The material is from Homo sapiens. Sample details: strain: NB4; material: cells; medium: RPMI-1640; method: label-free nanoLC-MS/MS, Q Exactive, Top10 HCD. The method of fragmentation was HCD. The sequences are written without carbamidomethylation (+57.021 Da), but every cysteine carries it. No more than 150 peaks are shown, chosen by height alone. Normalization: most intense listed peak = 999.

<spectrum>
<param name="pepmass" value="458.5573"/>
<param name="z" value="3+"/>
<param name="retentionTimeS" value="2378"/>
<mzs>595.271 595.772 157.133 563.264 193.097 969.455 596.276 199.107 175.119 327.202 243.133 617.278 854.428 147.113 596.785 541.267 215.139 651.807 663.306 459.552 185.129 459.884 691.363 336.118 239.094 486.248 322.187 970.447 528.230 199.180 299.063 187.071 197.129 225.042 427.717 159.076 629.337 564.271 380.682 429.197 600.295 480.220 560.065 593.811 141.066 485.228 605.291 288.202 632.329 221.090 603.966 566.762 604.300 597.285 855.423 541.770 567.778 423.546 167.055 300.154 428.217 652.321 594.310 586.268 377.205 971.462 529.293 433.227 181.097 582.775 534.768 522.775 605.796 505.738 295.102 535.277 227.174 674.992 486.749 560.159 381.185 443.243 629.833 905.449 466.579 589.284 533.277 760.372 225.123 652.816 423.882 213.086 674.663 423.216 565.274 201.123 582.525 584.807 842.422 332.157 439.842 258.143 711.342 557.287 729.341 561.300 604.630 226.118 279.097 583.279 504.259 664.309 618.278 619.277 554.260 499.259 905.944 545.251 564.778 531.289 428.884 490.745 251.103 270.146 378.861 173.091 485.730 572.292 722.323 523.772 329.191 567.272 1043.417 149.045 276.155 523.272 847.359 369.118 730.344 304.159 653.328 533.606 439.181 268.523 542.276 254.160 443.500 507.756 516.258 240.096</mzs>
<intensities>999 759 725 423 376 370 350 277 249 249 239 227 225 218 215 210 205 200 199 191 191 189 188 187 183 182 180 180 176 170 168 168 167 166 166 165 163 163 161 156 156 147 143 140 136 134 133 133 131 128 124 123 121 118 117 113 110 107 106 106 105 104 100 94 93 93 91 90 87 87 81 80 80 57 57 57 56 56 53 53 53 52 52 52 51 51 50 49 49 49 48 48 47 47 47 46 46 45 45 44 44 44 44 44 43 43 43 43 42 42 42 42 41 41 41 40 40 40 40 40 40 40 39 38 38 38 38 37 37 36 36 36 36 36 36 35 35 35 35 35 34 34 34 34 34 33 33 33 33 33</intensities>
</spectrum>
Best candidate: ALGYDYKGETEK (prob. 99%)
Molecular formula: C61H92N14O22
Precursor mass error: -0.7 ppm
Matched intensity: 35%
Bonds covered: 10 of 11
Order not fixed by the main ion series: G8-E9
Annotated peaks: [(147.113, "y1"), (157.133, "a2"), (185.129, "b2"), (258.143, "y2-H2O"), (276.155, "y2"), (336.118, "int GYD"), (377.205, "y3"), (427.717, "y7++"), (428.217, "y7++ 13C"), (485.228, "y8++"), (485.730, "y8++ 13C"), (545.251, "y5-H2O"), (563.264, "y5"), (564.271, "y5 13C"), (565.274, "y5 13C2"), (566.762, "y9++"), (586.268, "y10-H2O++"), (595.271, "y10++"), (595.772, "y10++ 13C"), (596.276, "y10++ 13C2"), (651.807, "y11++"), (691.363, "y6"), (854.428, "y7"), (855.423, "y7 13C"), (969.455, "y8")]